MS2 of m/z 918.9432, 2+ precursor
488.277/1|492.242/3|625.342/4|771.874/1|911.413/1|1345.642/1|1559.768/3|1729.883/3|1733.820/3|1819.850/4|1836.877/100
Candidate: NYK[hydroxyisobutyryl]SEEEFVHINNK
Certainty: 40%
Measured neutral mass: 1835.872 Da
Fragment matches: 1836.877: prec, 625.342: y5, 1559.768: y12, 492.242: b3, 488.277: y4, 1345.642: y11, 771.874: y12-NH3(2+)

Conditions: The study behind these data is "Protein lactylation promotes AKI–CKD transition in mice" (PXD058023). This sample is of Mus musculus origin. Conditions of this sample: material: kidney. The digest was prepared with trypsin. The mass spectrometer was timsTOF Pro. Peaks come from MaxQuant's processed lists, in which most multiply charged fragments are given as 1+.